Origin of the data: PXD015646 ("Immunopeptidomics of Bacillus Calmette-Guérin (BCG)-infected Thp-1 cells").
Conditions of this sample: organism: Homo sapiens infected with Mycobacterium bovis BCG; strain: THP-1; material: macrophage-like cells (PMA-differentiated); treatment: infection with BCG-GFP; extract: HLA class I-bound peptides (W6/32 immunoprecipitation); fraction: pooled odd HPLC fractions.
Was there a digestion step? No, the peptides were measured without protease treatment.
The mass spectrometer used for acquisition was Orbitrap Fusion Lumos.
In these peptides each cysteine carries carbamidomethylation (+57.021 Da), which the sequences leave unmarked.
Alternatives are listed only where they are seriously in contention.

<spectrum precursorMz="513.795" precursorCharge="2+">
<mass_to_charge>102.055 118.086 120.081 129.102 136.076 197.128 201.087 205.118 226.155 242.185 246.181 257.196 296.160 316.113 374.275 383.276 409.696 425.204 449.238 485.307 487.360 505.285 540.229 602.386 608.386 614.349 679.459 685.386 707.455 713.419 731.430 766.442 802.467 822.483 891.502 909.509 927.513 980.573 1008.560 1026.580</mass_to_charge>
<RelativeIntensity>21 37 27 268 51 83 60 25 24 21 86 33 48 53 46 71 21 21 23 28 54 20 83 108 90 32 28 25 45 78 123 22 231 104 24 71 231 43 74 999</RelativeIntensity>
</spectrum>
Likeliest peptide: (pyro)-QLAEDLKKV
How sure: secure, 99%
Theoretical neutral mass: 1025.5757 Da
Share of listed intensity explained: 62%
Cleavages seen: 7 of 8
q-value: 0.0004
Protein: Dynamin-like GTPase OPA1, mitochondrial (OPA1, O60313)
Residues: 934-942
Measured neutral mass: 1025.575 Da
Stretches of unproven order: Q1-L2
Fragment ions: 102.055 = imm E, 118.086 = y1, 197.128 = a2, 246.181 = y2, 296.160 = b3, 316.113 = int(AED), 374.275 = y3, 425.204 = b4, 485.307 = int(DLKK), 487.360 = y4, 505.285 = parent-NH3++, 540.229 = b5, 602.386 = y5, 713.419 = y6-H2O, 731.430 = y6, 802.467 = y7, 909.509 = b8, 1026.580 = parent